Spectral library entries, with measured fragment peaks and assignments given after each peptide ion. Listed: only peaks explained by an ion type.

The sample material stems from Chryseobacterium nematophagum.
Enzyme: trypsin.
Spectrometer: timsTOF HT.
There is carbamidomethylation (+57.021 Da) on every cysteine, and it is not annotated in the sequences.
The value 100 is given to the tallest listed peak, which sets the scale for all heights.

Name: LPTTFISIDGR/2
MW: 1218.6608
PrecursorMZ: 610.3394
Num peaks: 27
232.14 3 y2
312.19 4 b3
330.14 3 y3-NH3
347.17 4 y3
395.23 7 b4-H2O
413.24 3 b4
447.23 11 int. PTTF
460.25 7 y4
529.28 3 y5-H2O
532.31 15 a5
547.28 81 y5
560.31 9 b5
601.33 3 prec-H2O^2
643.34 3 y6-NH3
645.40 5 a6
647.34 4 int. PTTFIS
660.37 98 y6
673.39 6 b6
807.44 84 y7
890.46 4 y8-H2O
908.48 95 y8
988.54 4 b9
991.52 14 y9-H2O
1009.53 100 y9
1088.57 7 y10-H2O
1106.59 11 y10
1219.67 56 prec
Confidence: secure, 99%

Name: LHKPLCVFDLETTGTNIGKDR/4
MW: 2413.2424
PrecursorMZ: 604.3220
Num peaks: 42
251.15 10 b2
263.10 7 int. FD
371.18 11 int. PLC
379.24 13 b3
418.24 16 y3
430.74 12 y8^2
470.24 8 int. PLCV
475.26 100 y4
499.27 10 int. KPLC
522.20 9 int. CVFD
570.34 10 y5-H2O
588.35 42 y5
612.34 12 b10^2
685.37 20 y6-NH3
702.39 50 y6
718.37 7 b12-H2O^2
732.34 19 int. PLCVFD
749.41 20 b6
769.40 9 b13-NH3^2
803.44 28 y7
820.49 32 a7
842.45 16 y8-H2O
843.43 14 y8-NH3
848.48 31 b7
860.46 84 y8
943.49 10 y9-H2O
961.51 65 y9
967.55 10 a8
995.56 8 b8
1044.54 8 y10-H2O
1062.56 73 y10
1110.58 56 b9
1173.59 40 y11-H2O
1191.60 61 y11
1207.64 14 prec^2
1304.68 30 y12
1419.71 52 y13
1566.78 34 y14
1593.81 10 b14-H2O
1665.84 8 y15
2036.01 9 y18
2164.11 11 y19
Confidence: secure, 99%

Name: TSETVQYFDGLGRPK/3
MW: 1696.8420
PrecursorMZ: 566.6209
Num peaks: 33
300.12 11 b3-H2O
318.13 8 b3
384.24 7 int. GLGR
401.17 8 b4-H2O
457.29 37 y4
500.23 18 b5-H2O
518.25 7 b5
554.22 7 int. QYFD
570.38 11 y5
581.80 15 y10-H2O^2
590.81 13 y10^2
627.39 100 y6
628.29 13 b6-H2O
646.30 13 b6
690.87 28 y12^2
742.42 64 y7
746.39 14 y13-H2O^2
755.39 36 y13^2
755.89 36 y13^2+i
809.37 5 b7
871.48 6 y8-H2O
872.46 8 y8-NH3
889.49 89 y8
1034.54 5 y9-H2O
1052.55 73 y9
1162.60 33 y10-H2O
1163.58 39 y10-NH3
1180.61 20 y10
1181.61 26 y10+i
1279.68 29 y11
1362.70 9 y12-H2O
1380.73 55 y12
1596.80 54 y14
Confidence: secure, 99%

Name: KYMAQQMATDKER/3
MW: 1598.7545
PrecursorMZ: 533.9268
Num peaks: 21
292.16 7 b2
324.67 7 y5^2
405.20 6 b3-H2O
432.26 21 y3
494.25 26 b4
530.26 6 y4-NH3
545.26 9 y9-NH3^2
547.29 29 y4
589.28 24 y10^2
622.30 53 b5
648.33 100 y5
719.37 88 y6
750.35 28 b6
850.41 67 y7
881.40 13 b7
961.43 22 y8-NH3
978.47 18 y8
1177.56 32 y10
1308.60 54 y11
1471.68 49 y12
1599.76 77 prec
Confidence: secure, 99%